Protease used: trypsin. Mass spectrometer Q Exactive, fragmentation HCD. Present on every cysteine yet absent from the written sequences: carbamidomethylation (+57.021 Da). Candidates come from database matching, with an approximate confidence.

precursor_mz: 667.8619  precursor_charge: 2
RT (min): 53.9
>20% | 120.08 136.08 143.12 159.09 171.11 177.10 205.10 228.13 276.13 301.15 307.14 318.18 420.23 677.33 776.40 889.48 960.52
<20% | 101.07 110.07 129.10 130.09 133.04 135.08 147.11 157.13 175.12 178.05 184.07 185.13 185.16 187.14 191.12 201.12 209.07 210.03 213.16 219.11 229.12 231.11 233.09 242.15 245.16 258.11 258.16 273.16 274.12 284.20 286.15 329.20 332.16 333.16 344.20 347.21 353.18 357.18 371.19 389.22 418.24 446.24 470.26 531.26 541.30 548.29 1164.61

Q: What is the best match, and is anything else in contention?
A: GIGFAIVEQLCK (prob. 99%)

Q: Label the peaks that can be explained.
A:
- 101.07: Q immonium
- 120.08: F immonium
- 129.10: y1-H2O
- 130.09: y1-NH3
- 133.04: C(cam) immonium
- 143.12: a2
- 147.11: y1
- 157.13: int AI-CO
- 171.11: b2
- 177.10: int GF-CO
- 185.13: int AI
- 185.16: int IV-CO
- 191.12: int FA-CO
- 201.12: int VE-CO
- 205.10: int GF
- 213.16: int IV
- 219.11: int FA
- 228.13: b3
- 229.12: int VE
- 242.15: int QL
- 258.11: int EQ
- 274.12: int LC
- 276.13: int GFA
- 284.20: int AIV
- 307.14: y2
- 318.18: int IGF
- 353.18: int EQL-H2O
- 357.18: int VEQ
- 371.19: int EQL
- 389.22: int IGFA
- 418.24: a5
- 420.23: y3
- 446.24: b5
- 470.26: int IVEQ
- 531.26: y4-NH3
- 548.29: y4
- 677.33: y5
- 776.40: y6
- 889.48: y7
- 960.52: y8
- 1164.61: y10

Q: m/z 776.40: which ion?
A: m/z 776.40: y6, the last 6 residues (VEQLCK), charge 1+.